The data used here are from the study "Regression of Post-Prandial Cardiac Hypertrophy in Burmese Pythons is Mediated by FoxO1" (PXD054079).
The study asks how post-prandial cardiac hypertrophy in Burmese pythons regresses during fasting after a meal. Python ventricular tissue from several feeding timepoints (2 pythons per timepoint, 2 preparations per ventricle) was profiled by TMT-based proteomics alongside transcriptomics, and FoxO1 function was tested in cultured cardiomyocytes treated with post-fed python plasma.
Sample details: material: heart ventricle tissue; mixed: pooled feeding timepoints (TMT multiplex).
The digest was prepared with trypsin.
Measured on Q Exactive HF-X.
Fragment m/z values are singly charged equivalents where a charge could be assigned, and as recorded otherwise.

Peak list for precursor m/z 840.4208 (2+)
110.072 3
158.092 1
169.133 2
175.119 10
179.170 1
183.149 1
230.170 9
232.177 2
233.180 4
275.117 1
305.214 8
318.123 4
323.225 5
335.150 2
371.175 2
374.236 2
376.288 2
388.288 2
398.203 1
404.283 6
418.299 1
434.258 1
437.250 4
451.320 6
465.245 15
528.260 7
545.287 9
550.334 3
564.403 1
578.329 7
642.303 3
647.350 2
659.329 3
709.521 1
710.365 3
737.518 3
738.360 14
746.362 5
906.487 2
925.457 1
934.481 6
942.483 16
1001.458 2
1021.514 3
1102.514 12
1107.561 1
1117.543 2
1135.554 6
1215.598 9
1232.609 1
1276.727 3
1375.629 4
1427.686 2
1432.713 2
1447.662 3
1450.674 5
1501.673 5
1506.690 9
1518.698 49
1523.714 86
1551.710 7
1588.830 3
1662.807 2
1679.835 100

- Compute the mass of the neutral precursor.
  In daltons, 1678.827, from (m/z − 1.00728) × 2.

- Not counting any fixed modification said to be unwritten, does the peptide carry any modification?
  Yes. Modification list: a TMTpro tag on the N-terminus, carbamidomethylation on C1, carbamidomethylation on C3 and carbamidomethylation on C10.

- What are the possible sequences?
  [TMTpro]-C[Carbamidomethyl]IC[Carbamidomethyl]PVSNPLC[Carbamidomethyl]R
Estimated confidence: 99%

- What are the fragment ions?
  158.092 y1-NH3+, 175.119 y1+, 305.214 whole tag, 318.123 y2-NH3+, 335.150 y2+, 371.175 IC[Carbamidomethyl]P internal, 398.203 PVSN internal, 437.250 a1+, 465.245 b1+, 528.260 y4-NH3+, 545.287 y4+, 550.334 a2+, 578.329 b2+, 642.303 y5-NH3+, 659.329 y5+, 710.365 a3+, 738.360 b3+, 746.362 y6+, 906.487 a5+, 925.457 y8-NH3+, 934.481 b5+, 942.483 y8+, 1021.514 b6+, 1102.514 y9+, 1107.561 a7+, 1117.543 b7-H2O+, 1135.554 b7+, 1215.598 y10+, 1232.609 b8+, 1679.835 parent+

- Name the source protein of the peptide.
  EGF-containing fibulin-like extracellular matrix protein 1 isoform X1 (EFEMP1, A0A9F5IRI0), residues 372 to 382.

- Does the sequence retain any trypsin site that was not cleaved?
  No site was missed.

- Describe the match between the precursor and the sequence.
  theoretical_mz=840.4212; error=-0.4 ppm.

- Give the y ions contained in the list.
  y1, y2, y4, y5, y6, y8, y9 and y10.